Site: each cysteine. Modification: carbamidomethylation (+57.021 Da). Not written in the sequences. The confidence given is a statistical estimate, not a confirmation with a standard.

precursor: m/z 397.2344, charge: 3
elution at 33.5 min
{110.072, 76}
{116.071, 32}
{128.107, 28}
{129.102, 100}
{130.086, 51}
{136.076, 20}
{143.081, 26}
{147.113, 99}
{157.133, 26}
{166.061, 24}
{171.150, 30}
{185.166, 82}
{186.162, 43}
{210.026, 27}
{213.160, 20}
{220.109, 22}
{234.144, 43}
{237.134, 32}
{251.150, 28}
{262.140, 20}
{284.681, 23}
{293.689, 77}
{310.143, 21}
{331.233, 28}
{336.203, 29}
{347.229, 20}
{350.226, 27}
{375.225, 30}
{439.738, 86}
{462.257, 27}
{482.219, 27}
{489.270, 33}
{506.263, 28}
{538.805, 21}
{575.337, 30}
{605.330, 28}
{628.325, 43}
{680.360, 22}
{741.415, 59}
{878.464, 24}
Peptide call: IVVHLCHALK
Match probability: 99%
Alternative assignments: -
Modified residues: only the fixed ones | Molecular formula: C54H92N16O12S | Explained intensity: 56%
Peak annotations: 110.072 = imm. H; 129.102 = y1-H2O+; 130.086 = y1-NH3+; 147.113 = y1+; 185.166 = a2+; 213.160 = b2+; 237.134 = VH internal; 251.150 = HL internal; 331.233 = y3+; 336.203 = VVH internal; 439.738 = y7++; 482.219 = LCHA internal; 489.270 = y8++; 538.805 = y9++; 628.325 = y5+; 741.415 = y6+; 878.464 = y7+

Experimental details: Digested with trypsin. The measurements used Q Exactive as the mass spectrometer and HCD for fragmentation.